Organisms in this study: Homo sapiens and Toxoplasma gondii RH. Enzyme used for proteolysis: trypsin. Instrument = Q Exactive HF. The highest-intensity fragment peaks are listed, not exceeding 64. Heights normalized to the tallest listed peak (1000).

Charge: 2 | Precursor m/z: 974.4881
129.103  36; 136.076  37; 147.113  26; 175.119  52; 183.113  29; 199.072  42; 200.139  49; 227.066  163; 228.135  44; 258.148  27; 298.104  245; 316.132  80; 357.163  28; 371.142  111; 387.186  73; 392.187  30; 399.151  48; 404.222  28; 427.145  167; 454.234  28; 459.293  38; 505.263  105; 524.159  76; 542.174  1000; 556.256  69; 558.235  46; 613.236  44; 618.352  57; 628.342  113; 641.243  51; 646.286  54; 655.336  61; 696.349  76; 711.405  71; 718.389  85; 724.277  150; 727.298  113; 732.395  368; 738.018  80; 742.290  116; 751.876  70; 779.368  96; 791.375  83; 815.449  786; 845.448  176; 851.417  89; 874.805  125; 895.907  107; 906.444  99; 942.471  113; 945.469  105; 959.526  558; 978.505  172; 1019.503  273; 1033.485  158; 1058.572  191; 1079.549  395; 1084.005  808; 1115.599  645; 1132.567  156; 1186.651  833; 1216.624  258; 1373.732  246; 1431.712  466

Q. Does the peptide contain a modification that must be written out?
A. Yes, it bears carbamidomethylation on C3.

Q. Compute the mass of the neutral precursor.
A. Using (m/z − 1.00728) × 2, the mass is 1946.962 Da.

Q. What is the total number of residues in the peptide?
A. Residues: 17.

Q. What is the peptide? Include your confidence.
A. QVC[+57.0215]STWAGVNINLTQEK (secure, 99%)

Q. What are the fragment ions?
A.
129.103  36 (y1-18); 136.076  37 (none); 147.113  26 (y1); 175.119  52 (none); 183.113  29 (none); 199.072  42 (none); 200.139  49 (a2); 227.066  163 (none); 228.135  44 (b2); 258.148  27 (y2-18); 298.104  245 (none); 316.132  80 (none); 357.163  28 (none); 371.142  111 (b3-17); 387.186  73 (y3-17); 392.187  30 (none); 399.151  48 (none); 404.222  28 (y3); 427.145  167 (none); 454.234  28 (none); 459.293  38 (none); 505.263  105 (y4); 524.159  76 (none); 542.174  1000 (none); 556.256  69 (none); 558.235  46 (b5-18); 613.236  44 (none); 618.352  57 (y5); 628.342  113 (none); 641.243  51 (none); 646.286  54 (none); 655.336  61 (none); 696.349  76 (none); 711.405  71 (none); 718.389  85 (none); 724.277  150 (none); 727.298  113 (none); 732.395  368 (y6); 738.018  80 (none); 742.290  116 (none); 751.876  70 (none); 779.368  96 (none); 791.375  83 (none); 815.449  786 (none); 845.448  176 (none); 851.417  89 (none); 874.805  125 (none); 895.907  107 (none); 906.444  99 (none); 942.471  113 (none); 945.469  105 (none); 959.526  558 (y8); 978.505  172 (none); 1019.503  273 (none); 1033.485  158 (none); 1058.572  191 (y9); 1079.549  395 (none); 1084.005  808 (none); 1115.599  645 (y10); 1132.567  156 (none); 1186.651  833 (y11); 1216.624  258 (none); 1373.732  246 (none); 1431.712  466 (none)

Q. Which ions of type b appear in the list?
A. b2.

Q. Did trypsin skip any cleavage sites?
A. Zero missed sites.

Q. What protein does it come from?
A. SAG-related sequence SRS59B (BN1205_000373, A0A0F7VBQ2, Toxoplasma gondii), residues 60 to 76.